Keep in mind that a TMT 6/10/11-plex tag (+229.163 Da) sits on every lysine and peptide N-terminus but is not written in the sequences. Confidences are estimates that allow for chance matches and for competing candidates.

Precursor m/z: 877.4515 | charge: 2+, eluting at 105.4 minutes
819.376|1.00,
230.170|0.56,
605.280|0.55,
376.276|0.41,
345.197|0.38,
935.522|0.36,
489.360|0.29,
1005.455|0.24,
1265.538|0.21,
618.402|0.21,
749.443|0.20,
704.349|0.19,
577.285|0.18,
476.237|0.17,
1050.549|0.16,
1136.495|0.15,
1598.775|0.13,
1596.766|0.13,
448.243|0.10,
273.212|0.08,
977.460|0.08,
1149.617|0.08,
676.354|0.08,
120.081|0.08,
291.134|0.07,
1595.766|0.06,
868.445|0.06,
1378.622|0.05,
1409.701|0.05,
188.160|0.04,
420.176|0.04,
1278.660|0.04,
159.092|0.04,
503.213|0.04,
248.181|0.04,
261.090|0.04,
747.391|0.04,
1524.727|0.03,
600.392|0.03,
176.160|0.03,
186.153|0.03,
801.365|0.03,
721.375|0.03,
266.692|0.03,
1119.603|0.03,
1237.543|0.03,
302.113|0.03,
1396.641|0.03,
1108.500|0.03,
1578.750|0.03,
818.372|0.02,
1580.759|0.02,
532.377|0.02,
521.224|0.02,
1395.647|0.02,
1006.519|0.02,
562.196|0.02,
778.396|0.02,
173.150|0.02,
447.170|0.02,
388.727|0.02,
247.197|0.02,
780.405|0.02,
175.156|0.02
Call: DMEVDWMELK
Conf.: firm
Modified residues: only the fixed ones
Chemical formula: C72[13C]8H126N14[15N]2O23S2
Calculated mass: 1752.8832 Da
Mass error: +3.0 ppm
Bonds covered: 9 of 9
From protein: Calpain-A (CalpA, Q11002)
Protein positions: 596-605
Species: Drosophila melanogaster
Neutral mass: 1752.888 Da
Peak annotations: Imm-W (159.092), cleaved tag (230.170), internal-ME (261.090), internal-DW (302.113), b1 (345.197), y1 (376.276), internal-WME (447.170), a2 (448.243), b2 (476.237), y2 (489.360), internal-DWME (562.196), a3 (577.285), y3-H2O (600.392), b3 (605.280), y3 (618.402), a4 (676.354), b4 (704.349), y4 (749.443), b5-H2O (801.365), b5 (819.376), parent-H2O^2 (868.445), y5 (935.522), a6 (977.460), b6 (1005.455), y6 (1050.549), a7 (1108.500), b7 (1136.495), y7 (1149.617), a8 (1237.543), b8 (1265.538), y8 (1278.660), b9 (1378.622), y9 (1409.701)

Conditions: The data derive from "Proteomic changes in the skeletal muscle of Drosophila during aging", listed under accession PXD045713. Biological source: Drosophila melanogaster. Sample details: run type: fraction series; strain: w1118; material: thorax (skeletal muscle), male; mixed conditions: age 1 week and 8 weeks; fraction: 12. The proteins had been digested by trypsin. Instrument: Orbitrap Fusion (fragmentation by HCD).